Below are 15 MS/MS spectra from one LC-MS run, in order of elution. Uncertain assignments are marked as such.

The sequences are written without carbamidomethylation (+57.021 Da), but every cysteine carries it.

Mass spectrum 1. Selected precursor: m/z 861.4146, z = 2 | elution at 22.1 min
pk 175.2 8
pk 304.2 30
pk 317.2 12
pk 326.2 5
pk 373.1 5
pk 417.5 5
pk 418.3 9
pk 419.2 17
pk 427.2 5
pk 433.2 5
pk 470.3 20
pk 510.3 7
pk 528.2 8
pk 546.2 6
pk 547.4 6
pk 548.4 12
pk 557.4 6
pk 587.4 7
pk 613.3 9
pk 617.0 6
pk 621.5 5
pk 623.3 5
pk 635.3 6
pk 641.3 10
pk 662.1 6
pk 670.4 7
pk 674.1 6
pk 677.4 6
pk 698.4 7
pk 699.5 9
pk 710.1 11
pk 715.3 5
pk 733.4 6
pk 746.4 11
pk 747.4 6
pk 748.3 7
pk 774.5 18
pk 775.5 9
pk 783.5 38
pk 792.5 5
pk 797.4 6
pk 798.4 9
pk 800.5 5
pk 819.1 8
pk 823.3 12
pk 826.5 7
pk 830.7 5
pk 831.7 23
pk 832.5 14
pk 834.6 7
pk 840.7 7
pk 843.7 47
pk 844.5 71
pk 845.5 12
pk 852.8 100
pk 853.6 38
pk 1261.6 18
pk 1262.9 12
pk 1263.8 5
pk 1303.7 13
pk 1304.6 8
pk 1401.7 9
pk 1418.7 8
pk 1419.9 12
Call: YLRDENQEVRN(deam)ER
How sure: 80%
Alternatives: YLRDEN(deam)QEVRNER (15%)
Interpreted peaks (best match):
- y1, 175.2
- y2, 304.2
- y3, 419.2
- b3, 433.2
- b4, 548.4
- b5, 677.4
- b10, 1303.7
- b11, 1418.7
- b11^2+, 710.1
- y4-H2O, 557.4
- b11-NH3, 1401.7
- b12^2+ or b6-NH3, 774.5
- precursor-H2O^2+, 852.8
- b10 iso1, 1304.6

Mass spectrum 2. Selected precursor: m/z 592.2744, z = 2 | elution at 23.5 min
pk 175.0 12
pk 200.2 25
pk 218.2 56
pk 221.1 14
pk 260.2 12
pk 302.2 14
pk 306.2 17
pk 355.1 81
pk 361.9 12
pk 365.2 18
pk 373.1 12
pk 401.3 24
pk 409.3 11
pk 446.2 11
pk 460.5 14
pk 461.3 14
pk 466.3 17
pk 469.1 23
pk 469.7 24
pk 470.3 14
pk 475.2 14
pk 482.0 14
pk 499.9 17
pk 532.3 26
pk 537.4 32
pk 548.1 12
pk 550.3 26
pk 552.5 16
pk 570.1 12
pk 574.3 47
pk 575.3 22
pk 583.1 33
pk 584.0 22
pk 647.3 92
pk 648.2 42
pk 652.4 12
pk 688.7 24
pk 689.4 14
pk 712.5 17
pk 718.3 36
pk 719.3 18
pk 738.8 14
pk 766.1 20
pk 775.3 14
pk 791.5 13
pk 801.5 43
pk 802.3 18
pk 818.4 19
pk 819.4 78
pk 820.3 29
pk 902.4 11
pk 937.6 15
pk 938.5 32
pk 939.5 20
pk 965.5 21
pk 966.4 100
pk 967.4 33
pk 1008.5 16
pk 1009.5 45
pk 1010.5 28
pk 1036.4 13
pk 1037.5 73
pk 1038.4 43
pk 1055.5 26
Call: MDREN(deam)ATFAK
How sure: 99%
Molecular formula: C49H78N14O18S | Theoretical neutral mass: 1182.5339 Da | Explained intensity: 46% | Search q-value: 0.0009 | Order taken from the database: M1-D2, R3-E4
Interpreted peaks:
- y2, 218.2
- y3, 365.2
- y4, 466.3
- y5, 537.4
- y6, 652.4
- y8, 937.6
- b4, 532.3
- b5, 647.3
- b6, 718.3
- b7, 819.4
- b8, 966.4
- b9, 1037.5
- y2-H2O, 200.2
- precursor-H2O^2+, 583.1
- b5 iso1, 648.2
- b6 iso1, 719.3
- b7 iso1, 820.3
- b8 iso1, 967.4
- b9 iso1, 1038.4

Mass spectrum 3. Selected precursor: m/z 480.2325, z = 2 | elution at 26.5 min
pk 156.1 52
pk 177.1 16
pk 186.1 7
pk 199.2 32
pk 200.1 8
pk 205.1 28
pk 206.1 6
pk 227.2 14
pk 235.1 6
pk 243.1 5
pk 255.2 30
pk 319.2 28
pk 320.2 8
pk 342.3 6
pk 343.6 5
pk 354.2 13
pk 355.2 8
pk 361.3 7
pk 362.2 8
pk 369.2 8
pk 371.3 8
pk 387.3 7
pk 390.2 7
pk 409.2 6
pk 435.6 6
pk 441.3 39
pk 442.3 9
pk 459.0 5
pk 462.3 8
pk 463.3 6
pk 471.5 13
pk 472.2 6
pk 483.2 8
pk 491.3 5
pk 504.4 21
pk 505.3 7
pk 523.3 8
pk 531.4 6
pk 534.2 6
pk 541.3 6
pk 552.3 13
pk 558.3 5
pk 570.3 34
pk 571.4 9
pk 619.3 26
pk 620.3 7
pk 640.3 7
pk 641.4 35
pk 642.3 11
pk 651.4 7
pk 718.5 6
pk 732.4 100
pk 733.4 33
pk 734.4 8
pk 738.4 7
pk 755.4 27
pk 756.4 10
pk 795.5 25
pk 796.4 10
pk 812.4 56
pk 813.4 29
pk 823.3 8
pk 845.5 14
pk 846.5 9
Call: FGNAESVVH
How sure: 99%
Molecular formula: C42H62N12O14 | Theoretical neutral mass: 958.4508 Da | Explained intensity: 48% | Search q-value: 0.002 | Specificity: one end was not made by the enzyme | Order taken from the database: none
Interpreted peaks:
- y1, 156.1
- y2, 255.2
- y3, 354.2
- y4, 441.3
- y5, 570.3
- y6, 641.4
- y7, 755.4
- y8, 812.4
- b2, 205.1
- b3, 319.2
- b4, 390.2
- y5-H2O, 552.3
- y7-NH3, 738.4
- a2, 177.1
- a4, 362.2
- precursor-H2O^2+, 471.5
- y4 iso1, 442.3
- y5 iso1, 571.4
- y6 iso1, 642.3
- y7 iso1, 756.4
- y8 iso1, 813.4

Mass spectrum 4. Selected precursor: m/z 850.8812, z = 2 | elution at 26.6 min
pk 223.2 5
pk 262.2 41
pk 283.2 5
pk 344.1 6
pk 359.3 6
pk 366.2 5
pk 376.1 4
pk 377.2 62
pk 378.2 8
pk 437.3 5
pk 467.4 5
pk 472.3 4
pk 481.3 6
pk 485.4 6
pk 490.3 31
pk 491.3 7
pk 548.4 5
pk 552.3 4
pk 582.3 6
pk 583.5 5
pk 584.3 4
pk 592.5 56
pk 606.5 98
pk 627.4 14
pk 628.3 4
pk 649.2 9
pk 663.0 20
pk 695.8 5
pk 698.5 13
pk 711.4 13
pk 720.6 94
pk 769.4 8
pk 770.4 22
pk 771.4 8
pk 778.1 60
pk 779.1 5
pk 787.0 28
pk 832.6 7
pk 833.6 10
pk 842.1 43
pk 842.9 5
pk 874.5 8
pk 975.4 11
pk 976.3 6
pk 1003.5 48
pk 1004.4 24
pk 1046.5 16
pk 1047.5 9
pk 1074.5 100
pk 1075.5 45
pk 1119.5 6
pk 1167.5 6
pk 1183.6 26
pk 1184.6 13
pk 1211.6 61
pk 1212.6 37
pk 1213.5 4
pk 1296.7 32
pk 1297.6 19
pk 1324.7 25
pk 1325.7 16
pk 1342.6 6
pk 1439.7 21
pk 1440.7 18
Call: YFRDEYEAHIN(deam)DK
How sure: 99%
Molecular formula: C76H105N19O26 | Theoretical neutral mass: 1699.7478 Da | Explained intensity: 77% | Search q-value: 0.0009 | Order taken from the database: Y1-F2
Interpreted peaks:
- y2, 262.2
- y3, 377.2
- y4, 490.3
- y5, 627.4
- y6, 698.5
- y9, 1119.5
- y11^2+, 695.8
- b3, 467.4
- b4, 582.3
- b5, 711.4
- b6, 874.5
- b7, 1003.5
- b8, 1074.5
- b9, 1211.6
- b9^2+, 606.5
- b10, 1324.7
- b10^2+, 663.0
- b11, 1439.7
- b11^2+, 720.6
- b12^2+, 778.1
- y3-H2O, 359.3
- y4-H2O, 472.3
- a2, 283.2
- a7, 975.4
- a8, 1046.5
- a9, 1183.6
- precursor-H2O^2+, 842.1
- y3 iso1, 378.2
- y4 iso1, 491.3
- y5 iso1, 628.3
- b7 iso1, 1004.4
- b8 iso1, 1075.5
- b9 iso1, 1212.6
- b10 iso1, 1325.7
- b11 iso1, 1440.7

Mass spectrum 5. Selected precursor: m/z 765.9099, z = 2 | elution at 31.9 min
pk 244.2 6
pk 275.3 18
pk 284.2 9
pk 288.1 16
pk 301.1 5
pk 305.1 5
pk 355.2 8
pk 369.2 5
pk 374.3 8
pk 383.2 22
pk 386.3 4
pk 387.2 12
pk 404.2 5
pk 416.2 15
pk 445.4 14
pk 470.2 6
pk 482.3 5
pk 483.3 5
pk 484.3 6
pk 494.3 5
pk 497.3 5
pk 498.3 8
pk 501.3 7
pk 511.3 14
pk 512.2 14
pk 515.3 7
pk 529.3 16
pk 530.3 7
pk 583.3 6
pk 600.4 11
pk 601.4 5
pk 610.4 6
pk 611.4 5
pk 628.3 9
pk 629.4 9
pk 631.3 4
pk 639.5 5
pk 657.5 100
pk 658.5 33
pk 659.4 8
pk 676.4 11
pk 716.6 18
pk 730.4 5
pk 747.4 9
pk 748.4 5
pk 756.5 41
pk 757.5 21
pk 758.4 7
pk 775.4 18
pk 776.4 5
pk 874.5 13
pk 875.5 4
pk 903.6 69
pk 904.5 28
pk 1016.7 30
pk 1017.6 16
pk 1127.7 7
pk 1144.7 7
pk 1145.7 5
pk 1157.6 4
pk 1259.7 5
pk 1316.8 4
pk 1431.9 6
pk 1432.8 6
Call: VN(deam)GDQLFVPDAVKK
How sure: 98%
Molecular formula: C69H111N17O22 | Theoretical neutral mass: 1529.8090 Da | Explained intensity: 70% | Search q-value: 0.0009 | Order taken from the database: P9-D10
Interpreted peaks:
- y2, 275.3
- y3, 374.3
- y4, 445.4
- y6, 657.5
- y7, 756.5
- y8, 903.6
- y9, 1016.7
- y10, 1144.7
- y11, 1259.7
- y12, 1316.8
- y13, 1431.9
- y13^2+, 716.6
- b4, 387.2
- b5, 515.3
- b6, 628.3
- b7, 775.4
- b8, 874.5
- b11, 1157.6
- y6-H2O, 639.5
- y10-NH3, 1127.7
- b4-H2O, 369.2
- b5-H2O, 497.3
- b5-NH3, 498.3
- b6-H2O, 610.4
- a3, 244.2
- a6, 600.4
- a7, 747.4
- y6 iso1, 658.5
- y7 iso1, 757.5
- b7 iso1, 776.4
- b8 iso1, 875.5
- y8 iso1, 904.5
- y9 iso1, 1017.6
- y10 iso1, 1145.7
- y13 iso1, 1432.8

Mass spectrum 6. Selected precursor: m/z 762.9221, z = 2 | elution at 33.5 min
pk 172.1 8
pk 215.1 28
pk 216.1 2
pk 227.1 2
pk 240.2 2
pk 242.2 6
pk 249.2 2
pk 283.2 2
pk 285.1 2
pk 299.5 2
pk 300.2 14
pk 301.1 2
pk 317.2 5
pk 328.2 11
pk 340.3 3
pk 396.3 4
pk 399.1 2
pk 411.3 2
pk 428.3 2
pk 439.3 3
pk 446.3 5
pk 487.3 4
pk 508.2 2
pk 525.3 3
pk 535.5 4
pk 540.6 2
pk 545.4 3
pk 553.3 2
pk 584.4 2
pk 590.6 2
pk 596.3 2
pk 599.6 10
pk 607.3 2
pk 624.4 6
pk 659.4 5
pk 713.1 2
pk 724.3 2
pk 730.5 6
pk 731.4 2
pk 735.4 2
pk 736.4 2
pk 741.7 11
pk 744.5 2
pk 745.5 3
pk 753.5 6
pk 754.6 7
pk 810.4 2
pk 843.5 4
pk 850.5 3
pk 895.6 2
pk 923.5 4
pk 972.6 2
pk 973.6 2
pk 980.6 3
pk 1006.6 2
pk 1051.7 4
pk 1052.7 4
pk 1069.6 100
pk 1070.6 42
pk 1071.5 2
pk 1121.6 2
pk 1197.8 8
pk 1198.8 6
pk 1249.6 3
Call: (carb)-GNLKPEIANVEGLK
How sure: 90%
Molecular formula: C66H113N19O22 | Theoretical neutral mass: 1523.8308 Da | Explained intensity: 68% | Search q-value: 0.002 | Order taken from the database: G1-N2, G12-K14
Interpreted peaks:
- y3, 317.2
- y4, 446.3
- y5, 545.4
- y6, 659.4
- y7, 730.5
- y8, 843.5
- y9, 972.6
- y10, 1069.6
- y11, 1197.8
- y11^2+, 599.6
- b2, 215.1
- b3, 328.2
- b5, 553.3
- b9, 980.6
- y2-H2O, 242.2
- b4-NH3, 439.3
- a3, 300.2
- a5, 525.3
- y7 iso1, 731.4
- y10 iso1, 1070.6
- y11 iso1, 1198.8

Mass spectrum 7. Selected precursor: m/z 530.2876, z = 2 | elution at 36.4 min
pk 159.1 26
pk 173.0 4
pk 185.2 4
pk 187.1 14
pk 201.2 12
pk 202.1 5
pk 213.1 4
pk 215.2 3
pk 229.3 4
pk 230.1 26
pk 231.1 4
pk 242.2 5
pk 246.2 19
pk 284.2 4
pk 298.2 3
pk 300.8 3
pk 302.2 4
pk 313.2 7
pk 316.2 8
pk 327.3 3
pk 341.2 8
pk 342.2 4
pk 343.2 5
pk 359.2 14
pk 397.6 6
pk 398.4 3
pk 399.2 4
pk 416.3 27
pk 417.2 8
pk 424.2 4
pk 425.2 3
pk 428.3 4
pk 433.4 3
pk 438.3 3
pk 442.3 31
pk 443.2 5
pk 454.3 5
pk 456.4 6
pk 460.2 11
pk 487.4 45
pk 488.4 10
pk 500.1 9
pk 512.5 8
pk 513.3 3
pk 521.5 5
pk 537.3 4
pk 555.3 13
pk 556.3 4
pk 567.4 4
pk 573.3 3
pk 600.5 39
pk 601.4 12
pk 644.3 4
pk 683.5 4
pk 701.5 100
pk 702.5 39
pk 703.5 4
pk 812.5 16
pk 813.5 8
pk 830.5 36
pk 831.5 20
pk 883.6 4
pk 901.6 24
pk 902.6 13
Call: (carb)-DAETLAGIVK
How sure: 80%
Alternatives: something unlisted (20%)
Interpreted peaks:
- y2, 246.2
- y4, 416.3
- y5, 487.4
- y6, 600.5
- y6^2+, 300.8
- y7, 701.5
- y8, 830.5
- y9, 901.6
- b1, 159.1
- b2, 230.1
- b4, 460.2
- b5, 573.3
- b6, 644.3
- y2-NH3, 229.3
- y8-H2O, 812.5
- y9-H2O, 883.6
- b3-H2O, 341.2
- b5-H2O, 555.3
- b3 or y3, 359.2
- b4-H2O or y9-H2O^2+, 442.3
- y4 iso1, 417.2
- y5 iso1, 488.4
- b5-H2O iso1, 556.3
- y6 iso1, 601.4
- y7 iso1, 702.5
- y8 iso1, 831.5
- y9 iso1, 902.6

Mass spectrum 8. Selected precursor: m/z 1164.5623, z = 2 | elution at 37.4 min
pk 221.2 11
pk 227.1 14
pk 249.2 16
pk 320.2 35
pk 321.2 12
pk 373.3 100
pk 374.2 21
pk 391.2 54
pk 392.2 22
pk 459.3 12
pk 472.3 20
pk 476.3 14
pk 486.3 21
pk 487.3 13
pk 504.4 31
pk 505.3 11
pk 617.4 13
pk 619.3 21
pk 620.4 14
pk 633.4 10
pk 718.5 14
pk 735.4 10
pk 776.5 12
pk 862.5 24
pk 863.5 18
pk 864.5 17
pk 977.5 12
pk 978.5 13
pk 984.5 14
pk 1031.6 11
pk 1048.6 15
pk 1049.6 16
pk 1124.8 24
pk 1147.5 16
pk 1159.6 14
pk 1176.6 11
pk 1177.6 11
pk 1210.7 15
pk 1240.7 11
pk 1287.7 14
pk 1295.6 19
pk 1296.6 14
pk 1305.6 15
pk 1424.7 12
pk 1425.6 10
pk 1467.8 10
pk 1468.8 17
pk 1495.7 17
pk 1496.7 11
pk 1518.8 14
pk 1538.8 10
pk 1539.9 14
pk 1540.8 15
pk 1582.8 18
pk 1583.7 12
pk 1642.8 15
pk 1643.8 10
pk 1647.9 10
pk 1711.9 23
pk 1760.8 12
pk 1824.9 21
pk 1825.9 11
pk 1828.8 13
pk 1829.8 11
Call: TFAAILEN(deam)YQQADGSVM(ox)VPEK
How sure: 45%
Alternatives: TFAAILENYQ(deam)QADGSVM(ox)VPEK (30%); TFAAILENYQQ(deam)ADGSVM(ox)VPEK (15%)
Interpreted peaks (best match):
- y3, 373.3
- y4, 472.3
- y5, 619.3
- y6, 718.5
- y8, 862.5
- y9, 977.5
- y10, 1048.6
- y11, 1176.6
- y13, 1467.8
- y14, 1582.8
- y15, 1711.9
- y16, 1824.9
- b2, 249.2
- b3, 320.2
- b4, 391.2
- b5, 504.4
- b6, 617.4
- y11-NH3, 1159.6
- y12-NH3, 1287.7
- b5-H2O, 486.3
- a2, 221.2
- a5, 476.3
- y10-NH3 or y19-H2O^2+, 1031.6
- y3 iso1, 374.2
- b5 iso1, 505.3
- y14 iso1, 1583.7
- y16 iso1, 1825.9

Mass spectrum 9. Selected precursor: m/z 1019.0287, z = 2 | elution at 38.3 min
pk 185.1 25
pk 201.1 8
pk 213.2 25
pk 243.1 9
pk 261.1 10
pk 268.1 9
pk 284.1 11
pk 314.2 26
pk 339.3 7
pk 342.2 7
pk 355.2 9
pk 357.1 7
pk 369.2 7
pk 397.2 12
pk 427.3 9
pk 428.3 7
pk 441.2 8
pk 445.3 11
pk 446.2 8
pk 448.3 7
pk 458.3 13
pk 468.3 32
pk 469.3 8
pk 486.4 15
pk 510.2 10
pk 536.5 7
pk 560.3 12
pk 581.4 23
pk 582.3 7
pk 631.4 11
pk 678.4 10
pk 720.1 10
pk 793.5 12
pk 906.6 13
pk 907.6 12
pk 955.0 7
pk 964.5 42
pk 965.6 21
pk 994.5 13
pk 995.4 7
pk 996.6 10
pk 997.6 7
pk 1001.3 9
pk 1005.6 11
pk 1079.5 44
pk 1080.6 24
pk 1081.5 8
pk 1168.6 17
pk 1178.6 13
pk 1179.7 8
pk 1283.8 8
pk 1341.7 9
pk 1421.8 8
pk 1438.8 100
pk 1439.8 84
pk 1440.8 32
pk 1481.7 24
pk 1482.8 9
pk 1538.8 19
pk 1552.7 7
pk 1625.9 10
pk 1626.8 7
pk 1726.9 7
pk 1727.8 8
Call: ALEATLPYVN(deam)GYLADQGLK
How sure: 98%
Molecular formula: C93H145N21O30 | Theoretical neutral mass: 2036.0466 Da | Explained intensity: 57% | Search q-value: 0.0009 | Order taken from the database: A1-L2, A4-T5, G11-L13, Q16-K19
Interpreted peaks:
- y4, 445.3
- y5, 560.3
- y6, 631.4
- y9, 964.5
- y10, 1079.5
- y11, 1178.6
- y12, 1341.7
- y13, 1438.8
- y13^2+, 720.1
- b2, 185.1
- b3, 314.2
- b5, 486.4
- y2-NH3, 243.1
- y4-H2O, 427.3
- y13-NH3, 1421.8
- b5-H2O, 468.3
- b6-H2O, 581.4
- b7-H2O, 678.4
- a5, 458.3
- y9 iso1, 965.6
- y10 iso1, 1080.6
- y11 iso1, 1179.7
- y13 iso1, 1439.8

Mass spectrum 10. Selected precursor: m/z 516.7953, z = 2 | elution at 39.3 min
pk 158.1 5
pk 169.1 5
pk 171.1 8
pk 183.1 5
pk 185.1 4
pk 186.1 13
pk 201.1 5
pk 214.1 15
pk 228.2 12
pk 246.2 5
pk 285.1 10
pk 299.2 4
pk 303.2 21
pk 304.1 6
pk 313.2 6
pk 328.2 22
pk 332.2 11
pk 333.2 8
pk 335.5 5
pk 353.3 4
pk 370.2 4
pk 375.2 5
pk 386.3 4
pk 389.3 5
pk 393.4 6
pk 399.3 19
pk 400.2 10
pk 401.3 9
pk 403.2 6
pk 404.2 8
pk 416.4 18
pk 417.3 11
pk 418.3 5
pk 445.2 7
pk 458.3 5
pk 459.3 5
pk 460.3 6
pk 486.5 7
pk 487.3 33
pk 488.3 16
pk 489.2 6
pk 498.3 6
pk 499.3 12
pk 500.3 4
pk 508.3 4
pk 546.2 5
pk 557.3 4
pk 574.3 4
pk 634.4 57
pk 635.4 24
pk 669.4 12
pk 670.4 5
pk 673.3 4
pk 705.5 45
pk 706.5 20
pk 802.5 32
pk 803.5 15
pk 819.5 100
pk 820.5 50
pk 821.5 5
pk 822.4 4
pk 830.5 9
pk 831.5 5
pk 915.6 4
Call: (carb)-GINAFALGVK
How sure: 75%
Alternatives: something unlisted (25%)
Interpreted peaks:
- y2, 246.2
- y3, 303.2
- y4, 416.4
- y5, 487.3
- y6, 634.4
- y7, 705.5
- y7^2+, 353.3
- y8, 819.5
- b2, 214.1
- b3, 328.2
- b4, 399.3
- b5, 546.2
- y2-H2O, 228.2
- y3-H2O, 285.1
- y8-NH3, 802.5
- y9-NH3, 915.6
- a2, 186.1
- y6 iso1, 635.4
- y7 iso1, 706.5
- y8-NH3 iso1, 803.5
- y8 iso1, 820.5

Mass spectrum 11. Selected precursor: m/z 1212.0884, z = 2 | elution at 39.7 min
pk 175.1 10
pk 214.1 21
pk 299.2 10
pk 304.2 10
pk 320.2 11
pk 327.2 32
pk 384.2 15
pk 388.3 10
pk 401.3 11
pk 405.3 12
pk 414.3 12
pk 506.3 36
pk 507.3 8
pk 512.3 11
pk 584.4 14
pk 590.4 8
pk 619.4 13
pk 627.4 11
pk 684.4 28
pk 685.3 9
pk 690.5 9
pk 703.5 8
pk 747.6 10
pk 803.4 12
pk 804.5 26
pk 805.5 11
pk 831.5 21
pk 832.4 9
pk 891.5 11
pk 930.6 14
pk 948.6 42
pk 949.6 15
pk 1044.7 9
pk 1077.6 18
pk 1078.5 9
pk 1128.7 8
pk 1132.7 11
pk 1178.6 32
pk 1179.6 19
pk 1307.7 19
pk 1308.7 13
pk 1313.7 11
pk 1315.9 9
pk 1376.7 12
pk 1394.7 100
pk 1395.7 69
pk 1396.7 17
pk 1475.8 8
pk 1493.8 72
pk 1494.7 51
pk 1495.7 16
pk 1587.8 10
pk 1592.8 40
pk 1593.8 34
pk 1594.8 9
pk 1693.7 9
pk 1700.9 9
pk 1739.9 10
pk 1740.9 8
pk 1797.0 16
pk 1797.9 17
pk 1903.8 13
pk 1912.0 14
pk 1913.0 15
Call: (carb)-GILGQDGFVVSETEGSGGAITTER
How sure: 90%
Molecular formula: C101H163N29O40 | Theoretical neutral mass: 2422.1612 Da | Explained intensity: 83% | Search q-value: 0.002 | Order taken from the database: G1-I2
Interpreted peaks:
- y1, 175.1
- y2, 304.2
- y3, 405.3
- y4, 506.3
- y5, 619.4
- y6, 690.5
- y8, 804.5
- y9, 891.5
- y10, 948.6
- y11, 1077.6
- y12, 1178.6
- y13, 1307.7
- y14, 1394.7
- y15, 1493.8
- y16, 1592.8
- y17, 1739.9
- y18, 1797.0
- y19, 1912.0
- b2, 214.1
- b3, 327.2
- b4, 384.2
- b5, 512.3
- b6, 627.4
- b7, 684.4
- b8, 831.5
- b9, 930.6
- y3-NH3, 388.3
- y14-H2O, 1376.7
- a3, 299.2
- a8, 803.4
- y7 or y15^2+, 747.6
- y4 iso1, 507.3
- b7 iso1, 685.3
- y8 iso1, 805.5
- b8 iso1, 832.4
- y10 iso1, 949.6
- y11 iso1, 1078.5
- y12 iso1, 1179.6
- y13 iso1, 1308.7
- y14 iso1, 1395.7
- y15 iso1, 1494.7
- y16 iso1, 1593.8
- y17 iso1, 1740.9
- y18 iso1, 1797.9
- y19 iso1, 1913.0

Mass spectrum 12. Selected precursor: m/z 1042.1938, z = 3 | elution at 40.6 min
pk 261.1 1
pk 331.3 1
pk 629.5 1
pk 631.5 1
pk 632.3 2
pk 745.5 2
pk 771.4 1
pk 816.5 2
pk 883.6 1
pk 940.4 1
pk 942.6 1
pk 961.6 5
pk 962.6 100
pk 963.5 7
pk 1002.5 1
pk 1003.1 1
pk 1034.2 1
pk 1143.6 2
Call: SIPLEN(deam)GLAEDLIQTDASINSGNSGGPLVNK
How sure: 35%
Alternatives: something unlisted (65%)
Interpreted peaks: -

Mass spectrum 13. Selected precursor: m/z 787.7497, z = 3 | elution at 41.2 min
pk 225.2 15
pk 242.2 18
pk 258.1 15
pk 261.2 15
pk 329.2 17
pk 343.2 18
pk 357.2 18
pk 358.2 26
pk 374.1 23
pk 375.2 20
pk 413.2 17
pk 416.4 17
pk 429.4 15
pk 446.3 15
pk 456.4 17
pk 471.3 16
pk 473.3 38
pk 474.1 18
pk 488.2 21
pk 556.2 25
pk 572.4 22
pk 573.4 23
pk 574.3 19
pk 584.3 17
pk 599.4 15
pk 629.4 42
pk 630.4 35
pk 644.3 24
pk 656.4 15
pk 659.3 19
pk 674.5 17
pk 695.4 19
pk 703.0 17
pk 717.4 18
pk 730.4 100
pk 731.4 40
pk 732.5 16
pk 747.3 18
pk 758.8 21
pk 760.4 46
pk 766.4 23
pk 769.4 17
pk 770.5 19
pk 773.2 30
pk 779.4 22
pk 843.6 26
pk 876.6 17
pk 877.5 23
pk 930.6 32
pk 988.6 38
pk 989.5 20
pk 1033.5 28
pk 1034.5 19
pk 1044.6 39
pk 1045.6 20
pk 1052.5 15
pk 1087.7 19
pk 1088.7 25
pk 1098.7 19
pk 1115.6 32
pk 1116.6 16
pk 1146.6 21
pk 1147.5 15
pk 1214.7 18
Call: LQDMGVEPYLVANSLTGVVAQR with an M+1 precursor
How sure: 99%
Molecular formula: C103H170N28O33S | Theoretical neutral mass: 2359.2206 Da | Explained intensity: 44% | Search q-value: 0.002 | Order taken from the database: L1-Q2, G5-V6, E7-Y9, A20-R22
Interpreted peaks:
- y3, 374.1
- y4, 473.3
- y5, 572.4
- y6, 629.4
- y7, 730.4
- y8, 843.6
- y9, 930.6
- y10, 1044.6
- y11, 1115.6
- y12, 1214.7
- b2, 242.2
- b3, 357.2
- b4, 488.2
- b6, 644.3
- b9, 1033.5
- b10, 1146.6
- b2-NH3, 225.2
- a3, 329.2
- y7 iso1, 731.4
- b9 iso1, 1034.5
- y10 iso1, 1045.6
- y11 iso1, 1116.6
- b10 iso1, 1147.5

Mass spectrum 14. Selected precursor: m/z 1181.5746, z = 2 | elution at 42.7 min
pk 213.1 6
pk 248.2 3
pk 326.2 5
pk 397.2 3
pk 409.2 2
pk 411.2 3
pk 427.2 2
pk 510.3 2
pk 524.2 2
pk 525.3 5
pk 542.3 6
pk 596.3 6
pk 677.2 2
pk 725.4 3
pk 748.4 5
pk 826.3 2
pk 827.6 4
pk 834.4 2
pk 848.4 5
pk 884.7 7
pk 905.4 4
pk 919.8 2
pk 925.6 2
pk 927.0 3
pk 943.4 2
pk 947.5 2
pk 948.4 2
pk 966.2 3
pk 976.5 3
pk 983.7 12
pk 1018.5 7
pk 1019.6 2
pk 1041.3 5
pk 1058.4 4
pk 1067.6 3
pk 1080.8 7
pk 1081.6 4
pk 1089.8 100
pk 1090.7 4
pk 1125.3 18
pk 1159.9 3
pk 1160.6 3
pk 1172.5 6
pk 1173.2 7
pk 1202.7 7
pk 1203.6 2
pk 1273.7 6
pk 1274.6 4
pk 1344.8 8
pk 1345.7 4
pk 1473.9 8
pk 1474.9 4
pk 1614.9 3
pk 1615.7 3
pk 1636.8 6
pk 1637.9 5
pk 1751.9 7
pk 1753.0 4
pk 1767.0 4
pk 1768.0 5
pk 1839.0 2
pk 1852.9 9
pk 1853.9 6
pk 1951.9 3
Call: no reliable match

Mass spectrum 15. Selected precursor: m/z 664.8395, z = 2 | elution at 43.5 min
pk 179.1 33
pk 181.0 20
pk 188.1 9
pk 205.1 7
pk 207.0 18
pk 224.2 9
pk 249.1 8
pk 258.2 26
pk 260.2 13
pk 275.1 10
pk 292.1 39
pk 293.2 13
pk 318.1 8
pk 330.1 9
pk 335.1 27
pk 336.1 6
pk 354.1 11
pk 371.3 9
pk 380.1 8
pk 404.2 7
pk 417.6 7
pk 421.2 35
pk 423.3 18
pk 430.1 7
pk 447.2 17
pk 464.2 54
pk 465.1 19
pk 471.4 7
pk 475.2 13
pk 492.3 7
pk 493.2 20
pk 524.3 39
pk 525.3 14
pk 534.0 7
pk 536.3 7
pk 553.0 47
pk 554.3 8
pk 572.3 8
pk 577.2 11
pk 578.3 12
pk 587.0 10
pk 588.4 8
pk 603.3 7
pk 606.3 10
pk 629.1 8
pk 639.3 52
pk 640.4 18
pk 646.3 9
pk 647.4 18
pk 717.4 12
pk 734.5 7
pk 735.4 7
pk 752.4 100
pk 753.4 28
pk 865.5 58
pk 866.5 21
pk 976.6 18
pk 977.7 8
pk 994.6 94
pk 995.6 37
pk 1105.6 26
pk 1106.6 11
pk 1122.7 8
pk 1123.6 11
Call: (carb)-YQEILDTYIK
How sure: 85%
Alternatives: something unlisted (15%)
Molecular formula: C61H93N13O20 | Theoretical neutral mass: 1327.6660 Da | Explained intensity: 66% | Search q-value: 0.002 | Order taken from the database: I9-K10
Interpreted peaks:
- y2, 260.2
- y3, 423.3
- y4, 524.3
- y5, 639.3
- y6, 752.4
- y7, 865.5
- y8, 994.6
- y9, 1122.7
- b1, 207.0
- b2, 335.1
- b3, 464.2
- b4, 577.2
- y6-H2O, 734.5
- y6-NH3, 735.4
- y8-H2O, 976.6
- y9-NH3, 1105.6
- y9-H2O^2+, 553.0
- b2-NH3, 318.1
- b3-NH3, 447.2
- a1, 179.1
- b3 iso1, 465.1
- y4 iso1, 525.3
- y5 iso1, 640.4
- y6 iso1, 753.4
- y7 iso1, 866.5
- y8-H2O iso1, 977.7
- y8 iso1, 995.6
- y9-NH3 iso1, 1106.6

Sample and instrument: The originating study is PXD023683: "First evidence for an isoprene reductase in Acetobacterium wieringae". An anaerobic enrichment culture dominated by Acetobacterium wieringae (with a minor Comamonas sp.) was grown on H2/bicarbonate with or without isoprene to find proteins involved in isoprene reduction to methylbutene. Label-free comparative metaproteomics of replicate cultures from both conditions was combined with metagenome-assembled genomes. The sample: organism: enrichment culture (Acetobacterium wieringae and Comamonas sp.); material: cells; medium: H2/bicarbonate minimal medium; treatment: isoprene; time: 10 days. The digesting enzyme was trypsin. The instrument in this experiment was Orbitrap Fusion Lumos; ions were fragmented by HCD. Fragment tolerance: 0.5 m/z.